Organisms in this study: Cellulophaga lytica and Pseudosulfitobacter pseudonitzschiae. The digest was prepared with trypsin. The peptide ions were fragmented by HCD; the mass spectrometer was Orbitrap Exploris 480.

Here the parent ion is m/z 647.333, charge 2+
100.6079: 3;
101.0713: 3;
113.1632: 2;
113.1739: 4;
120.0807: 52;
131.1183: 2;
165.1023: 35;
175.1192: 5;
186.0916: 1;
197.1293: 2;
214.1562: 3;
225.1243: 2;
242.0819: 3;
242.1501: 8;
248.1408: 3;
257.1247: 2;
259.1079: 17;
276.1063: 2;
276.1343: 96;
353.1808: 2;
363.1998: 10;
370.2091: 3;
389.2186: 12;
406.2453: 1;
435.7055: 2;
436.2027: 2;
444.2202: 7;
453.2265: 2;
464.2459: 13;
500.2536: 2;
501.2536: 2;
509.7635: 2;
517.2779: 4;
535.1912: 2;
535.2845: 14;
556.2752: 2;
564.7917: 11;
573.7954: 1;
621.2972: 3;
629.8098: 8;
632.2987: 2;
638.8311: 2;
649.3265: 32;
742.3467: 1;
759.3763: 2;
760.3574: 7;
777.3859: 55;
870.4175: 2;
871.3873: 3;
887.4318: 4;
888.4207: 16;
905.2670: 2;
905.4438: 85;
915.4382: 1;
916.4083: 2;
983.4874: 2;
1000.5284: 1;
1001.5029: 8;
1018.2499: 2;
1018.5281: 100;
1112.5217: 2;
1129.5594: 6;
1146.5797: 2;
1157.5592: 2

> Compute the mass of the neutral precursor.
1292.651 Da, the result of (m/z minus 1.00728) times 2.

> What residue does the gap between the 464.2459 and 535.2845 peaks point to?
Gap of 71.0386 observed, consistent with residue mass 71.0371 for alanine (A).

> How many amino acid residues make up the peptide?
11 amino acid residues.

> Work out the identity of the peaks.
- 175.1192: y1 +R
- 363.1998: y3 +ST
- 464.2459: y4 +T
- 535.2845: y5 +A
- 649.3265: y6 +N
- 777.3859: y7 +Q
- 905.4438: y8 +Q
- 453.2265: y8^2
- 1018.5281: y9 +I
- 509.7635: y9^2
- 1146.5797: y10 +Q
- 573.7954: y10^2
- 276.1343: b2 +FQ
- 389.2186: b3 +I
- 517.2779: b4 +Q
- 759.3763: b6 +QN
- 632.2987: y6-17
- 760.3574: y7-17
- 887.4318: y8-18
- 888.4207: y8-17
- 444.2202: y8-18^2
- 1001.5029: y9-17
- 501.2536: y9-17^2
- 1129.5594: y10-17
- 564.7917: y10-18^2
- 259.1079: b2-17
- 500.2536: b4-17
- 742.3467: b6-17
- 248.1408: a2
- 214.1562: QI-28 internal
- 242.1501: QI internal
- 257.1247: QQ internal
- 370.2091: QIQ internal
- 101.0713: Q immonium
- 120.0807: F immonium

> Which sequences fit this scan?
1. FQIQQNATSTR [0.99]